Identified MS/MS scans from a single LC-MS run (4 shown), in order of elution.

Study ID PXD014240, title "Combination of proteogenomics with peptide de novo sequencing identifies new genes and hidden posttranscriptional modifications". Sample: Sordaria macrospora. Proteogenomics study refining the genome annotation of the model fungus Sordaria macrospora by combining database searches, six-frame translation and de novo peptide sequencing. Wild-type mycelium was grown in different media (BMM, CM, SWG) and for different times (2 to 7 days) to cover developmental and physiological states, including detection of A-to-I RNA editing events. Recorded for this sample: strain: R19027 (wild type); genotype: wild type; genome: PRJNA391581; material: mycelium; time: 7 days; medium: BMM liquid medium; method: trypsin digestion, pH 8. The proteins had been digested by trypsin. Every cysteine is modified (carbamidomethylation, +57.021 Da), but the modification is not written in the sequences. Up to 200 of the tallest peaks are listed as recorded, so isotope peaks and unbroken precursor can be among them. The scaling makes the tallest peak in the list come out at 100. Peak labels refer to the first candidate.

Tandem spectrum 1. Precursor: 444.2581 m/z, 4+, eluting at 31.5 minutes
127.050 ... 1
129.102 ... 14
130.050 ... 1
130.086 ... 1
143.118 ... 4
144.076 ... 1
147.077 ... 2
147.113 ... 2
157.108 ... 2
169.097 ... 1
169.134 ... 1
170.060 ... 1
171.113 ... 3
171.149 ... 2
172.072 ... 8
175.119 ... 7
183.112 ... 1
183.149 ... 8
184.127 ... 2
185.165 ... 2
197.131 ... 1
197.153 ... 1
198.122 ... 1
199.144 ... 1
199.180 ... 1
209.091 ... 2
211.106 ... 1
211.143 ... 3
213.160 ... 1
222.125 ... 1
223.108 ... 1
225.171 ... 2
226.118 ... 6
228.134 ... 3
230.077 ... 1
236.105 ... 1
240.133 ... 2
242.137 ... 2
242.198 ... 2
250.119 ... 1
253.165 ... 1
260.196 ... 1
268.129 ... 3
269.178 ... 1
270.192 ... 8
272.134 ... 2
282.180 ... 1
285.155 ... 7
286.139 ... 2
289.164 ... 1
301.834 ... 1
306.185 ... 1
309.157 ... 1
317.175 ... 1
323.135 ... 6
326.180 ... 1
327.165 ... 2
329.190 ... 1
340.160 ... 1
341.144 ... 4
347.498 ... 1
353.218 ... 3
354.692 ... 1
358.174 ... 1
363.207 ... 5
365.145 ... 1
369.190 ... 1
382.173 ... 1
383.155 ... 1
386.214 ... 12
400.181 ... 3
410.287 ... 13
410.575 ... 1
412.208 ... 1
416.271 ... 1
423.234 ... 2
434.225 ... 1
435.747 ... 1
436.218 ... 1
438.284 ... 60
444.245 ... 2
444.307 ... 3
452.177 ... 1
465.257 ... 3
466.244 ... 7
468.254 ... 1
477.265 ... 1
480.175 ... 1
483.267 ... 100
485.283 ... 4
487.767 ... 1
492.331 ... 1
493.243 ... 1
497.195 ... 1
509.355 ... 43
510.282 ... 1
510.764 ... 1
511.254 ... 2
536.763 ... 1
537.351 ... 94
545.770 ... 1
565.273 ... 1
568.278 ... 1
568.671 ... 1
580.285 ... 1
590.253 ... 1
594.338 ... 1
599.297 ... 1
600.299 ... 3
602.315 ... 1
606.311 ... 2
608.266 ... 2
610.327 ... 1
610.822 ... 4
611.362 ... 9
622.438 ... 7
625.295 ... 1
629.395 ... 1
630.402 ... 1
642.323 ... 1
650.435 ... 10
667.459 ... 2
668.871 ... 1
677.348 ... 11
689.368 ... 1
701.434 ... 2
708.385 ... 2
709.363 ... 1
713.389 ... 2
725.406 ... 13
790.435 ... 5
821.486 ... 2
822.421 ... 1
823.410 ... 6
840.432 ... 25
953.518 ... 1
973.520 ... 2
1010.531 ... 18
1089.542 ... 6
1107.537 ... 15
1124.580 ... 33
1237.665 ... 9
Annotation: 143.118 [int AV-CO], 144.076 [int NG-CO], 157.108 [y1-H2O], 169.097 [int PA], 171.113 [int AV], 172.072 [int NG], 175.119 [y1], 183.149 [int IP-CO], 184.127 [b3++], 185.165 [int VI-CO], 211.143 [int IP], 213.160 [int VI], 228.134 [int IN], 230.077 [int DN], 242.137 [y4++], 242.198 [a2], 253.165 [b2-NH3], 269.178 [b5++], 270.192 [b2], 272.134 [y2-NH3], 282.180 [int IPA], 285.155 [int ING], 286.139 [int GLD], 289.164 [y2], 306.185 [y5++], 309.157 [int PPN], 354.692 [y6-NH3++], 358.174 [int DNK], 363.207 [y6++], 369.190 [y3-NH3], 386.214 [y3], 400.181 [int NGLD], 410.287 [a4], 412.208 [y7-NH3++], 438.284 [b4], 465.257 [y4-H2O], 466.244 [y4-NH3], 468.254 [y8-H2O++], 477.265 [y8++], 483.267 [y4], 509.355 [a5], 537.351 [b5], 594.338 [y5-NH3], 610.327 [y11-H2O++], 610.822 [y11-NH3++], 611.362 [y5], 622.438 [a6], 650.435 [b6], 668.871 [y12++], 708.385 [y6-NH3], 725.406 [y6], 822.421 [y7-H2O], 823.410 [y7-NH3], 840.432 [y7], 953.518 [y8], 1010.531 [y9], 1124.580 [y10], 1237.665 [y11]
Sequence: RIPAVINGLDNKPPNR
Confidence: 0.99

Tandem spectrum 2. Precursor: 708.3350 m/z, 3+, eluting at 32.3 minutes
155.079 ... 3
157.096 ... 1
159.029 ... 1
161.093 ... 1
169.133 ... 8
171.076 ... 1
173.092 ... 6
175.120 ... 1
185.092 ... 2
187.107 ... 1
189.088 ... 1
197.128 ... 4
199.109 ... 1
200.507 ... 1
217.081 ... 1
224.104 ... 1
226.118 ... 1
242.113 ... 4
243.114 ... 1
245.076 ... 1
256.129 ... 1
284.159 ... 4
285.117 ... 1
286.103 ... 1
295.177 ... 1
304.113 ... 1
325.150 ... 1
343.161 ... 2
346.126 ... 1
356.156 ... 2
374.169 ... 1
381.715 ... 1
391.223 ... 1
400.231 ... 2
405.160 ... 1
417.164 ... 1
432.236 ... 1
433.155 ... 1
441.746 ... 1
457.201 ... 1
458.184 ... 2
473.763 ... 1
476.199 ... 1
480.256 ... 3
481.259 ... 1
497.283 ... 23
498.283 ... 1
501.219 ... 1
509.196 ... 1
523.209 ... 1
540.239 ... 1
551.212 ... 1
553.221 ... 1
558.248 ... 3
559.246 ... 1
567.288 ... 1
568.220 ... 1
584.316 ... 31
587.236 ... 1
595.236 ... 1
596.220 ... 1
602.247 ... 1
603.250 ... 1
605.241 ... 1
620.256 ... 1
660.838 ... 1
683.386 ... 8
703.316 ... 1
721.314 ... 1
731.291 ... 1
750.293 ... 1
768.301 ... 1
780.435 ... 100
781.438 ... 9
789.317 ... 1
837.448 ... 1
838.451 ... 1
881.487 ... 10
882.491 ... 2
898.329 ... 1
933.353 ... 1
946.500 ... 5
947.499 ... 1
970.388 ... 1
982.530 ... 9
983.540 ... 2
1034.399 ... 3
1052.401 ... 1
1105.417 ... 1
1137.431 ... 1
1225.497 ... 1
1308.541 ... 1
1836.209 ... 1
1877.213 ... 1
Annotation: 155.079 [b2-H2O], 157.096 [int SP-CO], 161.093 [int TS-CO], 169.133 [int PV-CO], 171.076 [int TS-H2O], 173.092 [b2], 175.120 [y1], 185.092 [int SP], 187.107 [int VS], 189.088 [int TS], 197.128 [int PV], 199.109 [int TP], 217.081 [int TD], 226.118 [int GPA], 242.113 [b3-H2O], 243.114 [b3-H2O iso1], 245.076 [int DE], 284.159 [int PVS], 286.103 [int STD-H2O], 304.113 [int STD], 343.161 [b4-H2O], 346.126 [int TDE], 381.715 [y8-H2O++], 400.231 [y4], 405.160 [int TSTD], 432.236 [y9-H2O++], 433.155 [int STDE], 458.184 [b5-H2O], 476.199 [b5], 480.256 [y5-NH3], 481.259 [y5-NH3 iso1], 497.283 [y5], 498.283 [y5 iso1], 567.288 [y6-NH3], 584.316 [y6], 587.236 [b6-H2O], 605.241 [b6], 683.386 [y7], 750.293 [b7-H2O], 768.301 [b7], 780.435 [y8], 781.438 [y8 iso1], 881.487 [y9], 882.491 [y9 iso1], 982.530 [y10], 983.540 [y10 iso1]
Sequence: ATSTDEYGSGTATTPVSPGPAR
Confidence: 0.90

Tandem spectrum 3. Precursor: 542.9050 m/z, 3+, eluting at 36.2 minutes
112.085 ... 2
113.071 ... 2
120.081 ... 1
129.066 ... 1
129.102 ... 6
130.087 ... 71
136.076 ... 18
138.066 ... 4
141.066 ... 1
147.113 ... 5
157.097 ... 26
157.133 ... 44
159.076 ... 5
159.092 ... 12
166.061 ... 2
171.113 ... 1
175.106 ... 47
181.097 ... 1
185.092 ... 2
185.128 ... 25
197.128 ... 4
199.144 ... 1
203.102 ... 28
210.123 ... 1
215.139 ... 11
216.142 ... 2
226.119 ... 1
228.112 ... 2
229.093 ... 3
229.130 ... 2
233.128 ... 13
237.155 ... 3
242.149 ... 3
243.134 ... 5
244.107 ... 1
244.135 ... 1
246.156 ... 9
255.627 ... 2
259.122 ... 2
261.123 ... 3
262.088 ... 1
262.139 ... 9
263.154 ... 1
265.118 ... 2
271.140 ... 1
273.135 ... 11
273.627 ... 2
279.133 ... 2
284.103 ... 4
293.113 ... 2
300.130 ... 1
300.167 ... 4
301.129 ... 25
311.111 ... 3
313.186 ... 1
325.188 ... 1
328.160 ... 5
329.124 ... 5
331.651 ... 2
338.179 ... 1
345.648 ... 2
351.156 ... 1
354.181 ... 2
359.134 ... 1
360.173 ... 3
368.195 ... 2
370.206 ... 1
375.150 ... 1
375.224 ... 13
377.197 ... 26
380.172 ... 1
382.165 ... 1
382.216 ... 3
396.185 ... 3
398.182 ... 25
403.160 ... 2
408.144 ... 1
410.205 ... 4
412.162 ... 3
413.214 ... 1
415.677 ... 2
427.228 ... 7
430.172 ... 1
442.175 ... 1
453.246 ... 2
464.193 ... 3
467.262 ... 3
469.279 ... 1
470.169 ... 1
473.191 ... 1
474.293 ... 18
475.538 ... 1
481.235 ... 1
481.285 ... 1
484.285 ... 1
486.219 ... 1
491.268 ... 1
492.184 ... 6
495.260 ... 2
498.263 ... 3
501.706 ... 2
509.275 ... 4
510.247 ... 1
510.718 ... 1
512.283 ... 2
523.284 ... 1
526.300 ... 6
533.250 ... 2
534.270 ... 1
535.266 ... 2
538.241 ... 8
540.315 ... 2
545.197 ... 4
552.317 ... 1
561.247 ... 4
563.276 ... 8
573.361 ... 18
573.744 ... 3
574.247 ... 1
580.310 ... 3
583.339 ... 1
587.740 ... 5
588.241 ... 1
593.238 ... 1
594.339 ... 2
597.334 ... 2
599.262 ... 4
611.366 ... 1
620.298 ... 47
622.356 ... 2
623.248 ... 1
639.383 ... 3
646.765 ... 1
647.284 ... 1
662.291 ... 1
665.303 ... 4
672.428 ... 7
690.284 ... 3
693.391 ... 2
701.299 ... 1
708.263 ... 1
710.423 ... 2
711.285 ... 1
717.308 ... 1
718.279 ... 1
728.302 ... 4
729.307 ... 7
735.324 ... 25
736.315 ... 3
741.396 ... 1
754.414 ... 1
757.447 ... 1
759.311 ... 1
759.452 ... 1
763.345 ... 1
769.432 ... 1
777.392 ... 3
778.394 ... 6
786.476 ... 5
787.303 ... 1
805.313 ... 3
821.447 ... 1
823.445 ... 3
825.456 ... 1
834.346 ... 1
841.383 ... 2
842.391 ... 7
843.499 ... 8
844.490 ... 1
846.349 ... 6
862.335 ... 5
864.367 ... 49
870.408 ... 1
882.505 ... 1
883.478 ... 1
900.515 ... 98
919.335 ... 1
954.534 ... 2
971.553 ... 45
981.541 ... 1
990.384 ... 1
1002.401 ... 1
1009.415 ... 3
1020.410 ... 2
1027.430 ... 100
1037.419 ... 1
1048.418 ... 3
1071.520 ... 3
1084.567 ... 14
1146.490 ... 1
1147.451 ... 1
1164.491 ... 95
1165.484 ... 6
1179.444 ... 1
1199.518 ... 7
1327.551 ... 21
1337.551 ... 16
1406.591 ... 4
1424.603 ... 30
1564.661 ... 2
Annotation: 136.076 [immonium Y], 159.092 [immonium W], 175.106 [a2], 185.092 [b2-H2O], 203.102 [b2], 229.130 [y2-NH3], 233.128 [int PY-CO], 244.107 [int GW], 246.156 [y2], 261.123 [int PY], 265.118 [int YE-CO], 273.135 [int YH-CO], 273.627 [y4-NH3++], 293.113 [int YE], 301.129 [int YH], 359.134 [int DGW], 360.173 [y3-NH3], 375.150 [int GWM], 377.197 [y3], 398.182 [int PYH], 408.144 [int YED], 412.162 [int HYE-H2O], 430.172 [int HYE], 464.193 [int YHY], 475.538 [y11+++], 545.197 [int HYED], 561.247 [int PYHY], 563.276 [y4], 573.744 [y9-H2O++], 574.247 [y9-H2O++ iso1], 593.238 [int YHYE], 620.298 [y5], 690.284 [int PYHYE], 717.308 [y6-H2O], 735.324 [y6], 763.345 [b6], 805.313 [int PYHYED], 846.349 [y7-H2O], 864.367 [y7], 1009.415 [y8-H2O], 1027.430 [y8], 1164.491 [y9], 1165.484 [y9 iso1], 1327.551 [y10], 1406.591 [y11-H2O], 1424.603 [y11]
Sequence: TTPYHYEDGWMAR
Confidence: 0.99

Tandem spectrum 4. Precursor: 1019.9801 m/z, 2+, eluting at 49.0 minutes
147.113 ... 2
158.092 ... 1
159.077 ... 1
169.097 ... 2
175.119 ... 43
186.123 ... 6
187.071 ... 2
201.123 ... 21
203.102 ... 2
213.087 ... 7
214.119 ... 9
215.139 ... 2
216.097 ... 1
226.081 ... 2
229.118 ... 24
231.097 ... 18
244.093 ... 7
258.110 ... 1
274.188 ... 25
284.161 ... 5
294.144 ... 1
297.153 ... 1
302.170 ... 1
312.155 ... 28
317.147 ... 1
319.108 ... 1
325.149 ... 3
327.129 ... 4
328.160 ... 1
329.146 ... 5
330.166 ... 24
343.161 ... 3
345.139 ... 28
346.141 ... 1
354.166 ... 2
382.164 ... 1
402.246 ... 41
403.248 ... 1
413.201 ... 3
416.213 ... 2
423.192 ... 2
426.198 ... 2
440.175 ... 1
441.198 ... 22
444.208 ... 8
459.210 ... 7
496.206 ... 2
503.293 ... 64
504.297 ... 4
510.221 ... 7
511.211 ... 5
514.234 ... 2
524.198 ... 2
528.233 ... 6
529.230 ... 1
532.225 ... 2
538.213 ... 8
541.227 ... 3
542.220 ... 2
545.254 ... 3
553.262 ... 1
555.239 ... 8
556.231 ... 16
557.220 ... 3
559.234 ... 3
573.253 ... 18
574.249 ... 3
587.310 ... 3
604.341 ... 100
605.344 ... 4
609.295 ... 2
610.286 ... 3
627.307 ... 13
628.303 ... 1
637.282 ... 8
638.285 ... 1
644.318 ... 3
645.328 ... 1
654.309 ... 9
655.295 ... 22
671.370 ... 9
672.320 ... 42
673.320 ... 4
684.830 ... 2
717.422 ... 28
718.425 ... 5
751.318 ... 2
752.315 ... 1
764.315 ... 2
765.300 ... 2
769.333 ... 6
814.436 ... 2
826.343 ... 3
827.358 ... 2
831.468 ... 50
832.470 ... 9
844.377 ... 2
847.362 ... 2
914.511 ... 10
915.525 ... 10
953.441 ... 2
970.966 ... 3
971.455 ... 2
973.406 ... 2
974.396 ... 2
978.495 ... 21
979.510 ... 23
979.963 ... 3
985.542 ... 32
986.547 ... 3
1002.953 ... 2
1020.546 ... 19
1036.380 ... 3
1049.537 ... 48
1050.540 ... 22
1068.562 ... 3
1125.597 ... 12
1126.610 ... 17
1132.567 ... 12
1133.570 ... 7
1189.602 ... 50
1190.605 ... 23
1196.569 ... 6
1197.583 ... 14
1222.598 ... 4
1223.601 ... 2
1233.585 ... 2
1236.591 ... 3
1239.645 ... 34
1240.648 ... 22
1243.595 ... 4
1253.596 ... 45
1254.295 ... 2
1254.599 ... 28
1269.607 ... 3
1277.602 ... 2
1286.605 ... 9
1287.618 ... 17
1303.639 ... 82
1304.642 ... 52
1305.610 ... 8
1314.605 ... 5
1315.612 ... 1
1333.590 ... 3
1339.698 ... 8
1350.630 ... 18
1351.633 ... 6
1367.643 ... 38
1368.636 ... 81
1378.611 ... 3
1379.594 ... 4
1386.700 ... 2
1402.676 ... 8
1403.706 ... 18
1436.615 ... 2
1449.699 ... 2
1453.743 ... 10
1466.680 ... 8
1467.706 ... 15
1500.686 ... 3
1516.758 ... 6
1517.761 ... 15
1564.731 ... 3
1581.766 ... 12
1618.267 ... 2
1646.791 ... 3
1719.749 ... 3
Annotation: 158.092 [y1-NH3], 175.119 [y1], 186.123 [int NV-CO], 201.123 [a2], 203.102 [int TT], 213.087 [int TE-H2O], 214.119 [int NV], 215.139 [int LT], 216.097 [int EN-CO], 226.081 [int EN-H2O], 229.118 [b2], 231.097 [int TE], 244.093 [int EN], 274.188 [y2], 302.170 [a3], 312.155 [b3-H2O], 319.108 [int NGM[Oxidation]], 325.149 [int ENV-H2O], 327.129 [int TEN-H2O], 328.160 [int NVN], 330.166 [b3], 343.161 [int ENV], 345.139 [int TEN], 346.141 [int TEN iso1], 402.246 [y3], 403.248 [y3 iso1], 441.198 [b4-H2O], 444.208 [int TENV], 459.210 [b4], 503.293 [y4], 504.297 [y4 iso1], 545.254 [a5], 555.239 [b5-H2O], 573.253 [b5], 587.310 [y5-NH3], 604.341 [y5], 605.344 [y5 iso1], 627.307 [y11++], 654.309 [b6-H2O], 655.295 [b6-NH3], 672.320 [b6], 673.320 [b6 iso1], 717.422 [y6], 718.425 [y6 iso1], 769.333 [b7-NH3], 814.436 [y7-NH3], 831.468 [y7], 832.470 [y7 iso1], 914.511 [y8-CH4SO], 978.495 [y8], 985.542 [y9-CH4SO], 986.547 [y9-CH4SO iso1], 1049.537 [y9], 1050.540 [y9 iso1], 1189.602 [y11-CH4SO], 1190.605 [y11-CH4SO iso1], 1196.569 [y10], 1253.596 [y11], 1254.599 [y11 iso1], 1303.639 [y12-CH4SO], 1304.642 [y12-CH4SO iso1], 1367.643 [y12], 1516.758 [y14-CH4SO]
Sequence: DLTENVNGM[Oxidation]AM[Oxidation]NLTTQVR
Confidence: 0.99